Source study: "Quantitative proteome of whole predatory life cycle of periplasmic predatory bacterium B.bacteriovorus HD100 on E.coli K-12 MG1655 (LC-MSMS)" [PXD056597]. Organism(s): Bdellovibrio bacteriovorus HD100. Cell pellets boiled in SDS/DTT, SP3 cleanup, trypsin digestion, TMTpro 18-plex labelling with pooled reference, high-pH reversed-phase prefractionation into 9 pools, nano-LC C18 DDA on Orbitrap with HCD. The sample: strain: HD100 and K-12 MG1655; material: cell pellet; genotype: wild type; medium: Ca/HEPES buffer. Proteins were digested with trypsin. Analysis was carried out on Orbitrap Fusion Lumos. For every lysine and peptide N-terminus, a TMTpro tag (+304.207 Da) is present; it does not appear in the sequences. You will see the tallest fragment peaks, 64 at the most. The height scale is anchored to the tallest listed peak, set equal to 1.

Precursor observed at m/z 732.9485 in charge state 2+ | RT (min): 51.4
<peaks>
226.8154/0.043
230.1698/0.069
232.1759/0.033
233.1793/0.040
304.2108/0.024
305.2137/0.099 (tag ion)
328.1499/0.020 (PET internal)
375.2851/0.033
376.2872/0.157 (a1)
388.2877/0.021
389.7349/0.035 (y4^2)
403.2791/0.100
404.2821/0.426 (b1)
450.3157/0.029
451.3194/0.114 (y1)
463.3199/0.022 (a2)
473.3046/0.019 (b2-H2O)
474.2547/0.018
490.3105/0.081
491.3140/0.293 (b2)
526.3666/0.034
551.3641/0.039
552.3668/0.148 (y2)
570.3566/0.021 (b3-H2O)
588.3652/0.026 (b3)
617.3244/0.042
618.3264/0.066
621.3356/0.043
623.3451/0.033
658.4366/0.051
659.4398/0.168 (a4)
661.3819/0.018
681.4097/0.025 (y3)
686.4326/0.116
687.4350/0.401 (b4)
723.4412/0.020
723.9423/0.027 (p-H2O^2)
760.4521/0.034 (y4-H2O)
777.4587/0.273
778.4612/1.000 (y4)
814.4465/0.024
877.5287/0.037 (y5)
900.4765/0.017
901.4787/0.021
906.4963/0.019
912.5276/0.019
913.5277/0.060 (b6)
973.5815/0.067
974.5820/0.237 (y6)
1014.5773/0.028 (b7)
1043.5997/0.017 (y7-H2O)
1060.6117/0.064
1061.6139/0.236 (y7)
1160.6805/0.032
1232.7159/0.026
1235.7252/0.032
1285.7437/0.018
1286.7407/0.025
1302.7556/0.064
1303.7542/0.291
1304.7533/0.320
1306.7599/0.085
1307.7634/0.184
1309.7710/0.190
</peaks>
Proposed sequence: VSPVPETK, probability 0.99
Modified residues: only the fixed ones
Elemental formula: C54[13C]14H115N11[15N]4O19
Bond coverage: 7 of 7
Species: Bdellovibrio bacteriovorus
Residues the ladder does not order: none